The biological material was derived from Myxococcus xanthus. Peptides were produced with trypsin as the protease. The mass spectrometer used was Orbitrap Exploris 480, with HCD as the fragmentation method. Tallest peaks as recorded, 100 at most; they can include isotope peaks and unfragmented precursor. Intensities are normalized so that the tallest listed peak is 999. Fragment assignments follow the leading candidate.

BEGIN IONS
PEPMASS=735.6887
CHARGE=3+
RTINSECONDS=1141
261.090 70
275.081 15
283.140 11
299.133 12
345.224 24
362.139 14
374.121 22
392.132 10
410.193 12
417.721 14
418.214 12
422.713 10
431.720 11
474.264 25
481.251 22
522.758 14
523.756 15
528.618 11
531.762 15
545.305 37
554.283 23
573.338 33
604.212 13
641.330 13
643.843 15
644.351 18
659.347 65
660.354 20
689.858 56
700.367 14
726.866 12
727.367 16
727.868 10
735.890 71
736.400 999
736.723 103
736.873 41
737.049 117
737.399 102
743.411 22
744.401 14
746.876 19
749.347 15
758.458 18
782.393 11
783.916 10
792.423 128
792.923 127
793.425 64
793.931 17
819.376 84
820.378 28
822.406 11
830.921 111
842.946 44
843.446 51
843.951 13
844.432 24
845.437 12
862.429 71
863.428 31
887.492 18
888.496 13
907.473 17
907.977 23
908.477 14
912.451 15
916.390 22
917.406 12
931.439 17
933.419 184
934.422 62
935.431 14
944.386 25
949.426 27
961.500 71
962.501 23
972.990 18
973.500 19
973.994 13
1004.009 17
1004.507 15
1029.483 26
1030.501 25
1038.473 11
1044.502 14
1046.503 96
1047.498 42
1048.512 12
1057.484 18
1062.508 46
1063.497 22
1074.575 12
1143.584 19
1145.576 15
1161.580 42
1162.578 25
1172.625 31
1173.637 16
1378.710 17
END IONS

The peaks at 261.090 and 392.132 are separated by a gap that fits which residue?
Taking the difference yields 131.042, in agreement with methionine (M), residue mass 131.040.

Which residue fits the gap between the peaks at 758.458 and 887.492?
Gap 129.034: glutamate (E), residue mass 129.043.

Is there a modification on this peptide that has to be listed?
No.

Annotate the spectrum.
261.090 (b2), 299.133 (internal PSN), 362.139 (internal MET), 374.121 (b3-H2O), 392.132 (b3), 573.338 (y5), 604.212 (b5-H2O), 700.367 (y13(2+)), 758.458 (y7), 783.916 (y15-NH3(2+)), 792.423 (y15(2+)), 792.923 (y15(2+) M+1), 793.425 (y15(2+) M+2), 793.931 (y15(2+) M+3), 842.946 (y16(2+)), 843.446 (y16(2+) M+1), 843.951 (y16(2+) M+2), 887.492 (y8), 888.496 (y8 M+1), 907.473 (y17(2+)), 907.977 (y17(2+) M+1), 908.477 (y17(2+) M+2), 972.990 (y18(2+)), 973.500 (y18(2+) M+1), 973.994 (y18(2+) M+2), 1172.625 (y11), 1173.637 (y11 M+1)

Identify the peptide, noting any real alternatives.
1. EMMETPSNIGEVEGKPVTTR (very high, 99%)

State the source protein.
DNA polymerase III subunit alpha (dnaE, A0A7Y4IM99), residues 485 to 504.